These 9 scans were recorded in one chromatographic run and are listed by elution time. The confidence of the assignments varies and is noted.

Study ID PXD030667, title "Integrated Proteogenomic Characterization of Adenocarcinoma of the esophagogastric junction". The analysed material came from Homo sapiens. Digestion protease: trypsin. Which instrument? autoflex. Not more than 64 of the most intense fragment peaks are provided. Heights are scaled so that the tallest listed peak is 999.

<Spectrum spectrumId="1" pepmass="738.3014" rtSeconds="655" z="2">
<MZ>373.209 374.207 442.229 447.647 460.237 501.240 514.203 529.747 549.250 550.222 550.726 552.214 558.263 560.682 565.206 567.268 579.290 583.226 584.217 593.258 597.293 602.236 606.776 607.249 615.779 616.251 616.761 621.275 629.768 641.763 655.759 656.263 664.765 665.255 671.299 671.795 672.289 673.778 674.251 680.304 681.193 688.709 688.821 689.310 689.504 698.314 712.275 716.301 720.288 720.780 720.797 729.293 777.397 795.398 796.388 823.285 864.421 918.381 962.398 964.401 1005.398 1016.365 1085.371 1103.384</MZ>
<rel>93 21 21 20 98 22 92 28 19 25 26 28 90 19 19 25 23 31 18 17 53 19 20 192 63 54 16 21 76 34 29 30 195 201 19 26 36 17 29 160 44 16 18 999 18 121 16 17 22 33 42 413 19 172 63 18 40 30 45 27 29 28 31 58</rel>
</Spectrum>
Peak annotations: none made
First choice: no reliable match

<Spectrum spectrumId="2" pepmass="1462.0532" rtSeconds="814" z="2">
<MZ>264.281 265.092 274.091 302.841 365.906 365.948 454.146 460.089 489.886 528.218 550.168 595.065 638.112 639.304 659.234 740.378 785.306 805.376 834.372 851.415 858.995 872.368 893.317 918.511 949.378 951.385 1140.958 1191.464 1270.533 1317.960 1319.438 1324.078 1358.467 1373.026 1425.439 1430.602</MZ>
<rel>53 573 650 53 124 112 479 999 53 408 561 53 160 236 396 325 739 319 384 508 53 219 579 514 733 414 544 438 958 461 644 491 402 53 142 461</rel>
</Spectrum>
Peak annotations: none made
First choice: no peptide assigned

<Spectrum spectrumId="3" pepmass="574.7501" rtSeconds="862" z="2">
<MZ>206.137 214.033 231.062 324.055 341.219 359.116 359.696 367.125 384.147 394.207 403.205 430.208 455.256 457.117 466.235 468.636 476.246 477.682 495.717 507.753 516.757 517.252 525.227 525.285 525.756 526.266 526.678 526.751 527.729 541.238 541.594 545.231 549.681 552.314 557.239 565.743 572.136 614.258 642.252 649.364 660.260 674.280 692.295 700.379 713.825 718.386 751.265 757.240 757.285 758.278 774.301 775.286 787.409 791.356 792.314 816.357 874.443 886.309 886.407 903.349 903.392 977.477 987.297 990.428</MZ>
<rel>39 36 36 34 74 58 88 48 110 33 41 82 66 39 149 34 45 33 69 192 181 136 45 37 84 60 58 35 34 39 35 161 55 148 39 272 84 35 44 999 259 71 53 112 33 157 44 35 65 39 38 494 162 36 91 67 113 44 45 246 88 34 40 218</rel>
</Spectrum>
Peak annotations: none made
First choice: unassigned
A peptide near this m/z would explain some peaks: KDWDDDQND, charge 2, m/z 575.71; its peaks: b3 at 430.21, b4 at 545.23, b5 at 660.26, b6 at 775.29, b7 at 903.35

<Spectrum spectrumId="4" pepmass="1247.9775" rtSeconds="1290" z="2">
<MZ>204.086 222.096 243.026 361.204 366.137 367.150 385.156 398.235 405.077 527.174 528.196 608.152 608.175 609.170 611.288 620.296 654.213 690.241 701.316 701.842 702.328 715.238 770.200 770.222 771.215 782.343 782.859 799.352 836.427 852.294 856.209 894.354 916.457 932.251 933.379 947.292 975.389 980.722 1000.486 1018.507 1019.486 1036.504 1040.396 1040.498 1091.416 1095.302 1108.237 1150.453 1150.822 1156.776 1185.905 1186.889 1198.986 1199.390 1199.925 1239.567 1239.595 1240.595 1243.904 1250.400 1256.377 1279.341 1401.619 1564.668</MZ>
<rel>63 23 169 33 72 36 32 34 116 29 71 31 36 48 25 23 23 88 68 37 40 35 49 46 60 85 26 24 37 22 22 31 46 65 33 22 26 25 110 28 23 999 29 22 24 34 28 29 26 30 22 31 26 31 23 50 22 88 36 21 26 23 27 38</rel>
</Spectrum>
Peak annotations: none made
First choice: unknown

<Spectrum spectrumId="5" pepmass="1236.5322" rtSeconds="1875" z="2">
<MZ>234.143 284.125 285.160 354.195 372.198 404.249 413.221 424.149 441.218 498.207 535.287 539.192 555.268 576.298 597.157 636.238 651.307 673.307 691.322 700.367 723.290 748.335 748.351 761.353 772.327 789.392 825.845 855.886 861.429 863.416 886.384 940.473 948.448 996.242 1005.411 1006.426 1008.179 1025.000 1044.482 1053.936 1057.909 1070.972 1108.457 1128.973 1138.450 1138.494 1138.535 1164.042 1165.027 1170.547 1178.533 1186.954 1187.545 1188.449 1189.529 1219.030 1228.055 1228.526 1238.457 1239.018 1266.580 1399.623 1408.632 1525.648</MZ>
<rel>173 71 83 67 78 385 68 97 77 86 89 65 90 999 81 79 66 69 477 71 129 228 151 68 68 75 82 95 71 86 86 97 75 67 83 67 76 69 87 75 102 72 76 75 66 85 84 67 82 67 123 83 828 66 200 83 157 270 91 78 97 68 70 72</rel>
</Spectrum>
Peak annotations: none made
First choice: not identified

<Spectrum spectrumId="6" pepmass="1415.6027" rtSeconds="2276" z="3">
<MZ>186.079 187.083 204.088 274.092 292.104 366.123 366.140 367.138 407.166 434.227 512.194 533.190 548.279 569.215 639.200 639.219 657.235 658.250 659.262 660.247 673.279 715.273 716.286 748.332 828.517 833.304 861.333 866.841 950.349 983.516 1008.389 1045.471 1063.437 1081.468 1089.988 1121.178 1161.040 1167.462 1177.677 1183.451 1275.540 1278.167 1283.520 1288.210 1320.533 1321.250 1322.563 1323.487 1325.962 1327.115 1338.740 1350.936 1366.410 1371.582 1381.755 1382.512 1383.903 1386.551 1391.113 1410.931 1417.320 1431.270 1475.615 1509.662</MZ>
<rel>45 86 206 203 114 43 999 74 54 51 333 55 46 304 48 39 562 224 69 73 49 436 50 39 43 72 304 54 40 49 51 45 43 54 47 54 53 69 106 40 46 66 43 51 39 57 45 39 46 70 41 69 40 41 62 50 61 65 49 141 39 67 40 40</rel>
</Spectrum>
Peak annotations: none made
First choice: no reliable match

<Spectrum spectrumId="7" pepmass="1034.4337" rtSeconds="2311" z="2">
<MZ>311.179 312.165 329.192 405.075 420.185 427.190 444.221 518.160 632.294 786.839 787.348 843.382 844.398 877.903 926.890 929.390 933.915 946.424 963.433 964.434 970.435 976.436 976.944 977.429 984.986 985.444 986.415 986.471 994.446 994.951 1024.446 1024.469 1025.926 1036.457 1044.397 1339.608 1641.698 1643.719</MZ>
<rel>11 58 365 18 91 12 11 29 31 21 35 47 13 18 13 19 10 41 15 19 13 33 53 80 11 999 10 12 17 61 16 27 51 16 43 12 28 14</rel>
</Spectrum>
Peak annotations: none made
First choice: no confident match

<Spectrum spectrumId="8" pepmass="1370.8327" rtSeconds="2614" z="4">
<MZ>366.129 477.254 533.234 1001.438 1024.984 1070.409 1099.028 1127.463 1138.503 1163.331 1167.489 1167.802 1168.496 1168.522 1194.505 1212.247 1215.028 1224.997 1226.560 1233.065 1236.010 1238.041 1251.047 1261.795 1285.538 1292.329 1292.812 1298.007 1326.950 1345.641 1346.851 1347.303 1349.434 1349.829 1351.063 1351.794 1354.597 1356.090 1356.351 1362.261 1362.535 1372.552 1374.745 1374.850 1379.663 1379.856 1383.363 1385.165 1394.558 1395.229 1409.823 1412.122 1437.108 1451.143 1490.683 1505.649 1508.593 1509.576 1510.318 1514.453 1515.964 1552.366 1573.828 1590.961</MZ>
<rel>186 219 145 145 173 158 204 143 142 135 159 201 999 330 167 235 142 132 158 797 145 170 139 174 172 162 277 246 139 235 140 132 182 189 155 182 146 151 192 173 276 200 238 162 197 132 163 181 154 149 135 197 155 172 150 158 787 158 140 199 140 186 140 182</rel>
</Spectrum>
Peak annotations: none made
First choice: none found

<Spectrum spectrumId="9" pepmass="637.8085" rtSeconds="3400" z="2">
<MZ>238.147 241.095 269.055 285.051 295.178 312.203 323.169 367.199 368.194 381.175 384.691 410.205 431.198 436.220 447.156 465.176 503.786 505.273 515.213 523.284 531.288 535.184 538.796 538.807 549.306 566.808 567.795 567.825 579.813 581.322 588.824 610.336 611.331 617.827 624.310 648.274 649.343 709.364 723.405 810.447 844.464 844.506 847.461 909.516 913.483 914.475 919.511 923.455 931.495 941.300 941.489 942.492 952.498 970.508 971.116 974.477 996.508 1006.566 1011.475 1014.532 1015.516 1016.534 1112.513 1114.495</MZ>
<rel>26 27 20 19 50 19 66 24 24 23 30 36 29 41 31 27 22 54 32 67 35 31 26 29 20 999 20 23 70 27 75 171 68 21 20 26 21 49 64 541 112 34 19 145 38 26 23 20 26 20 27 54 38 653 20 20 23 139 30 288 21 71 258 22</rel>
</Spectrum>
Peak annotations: none made
First choice: none found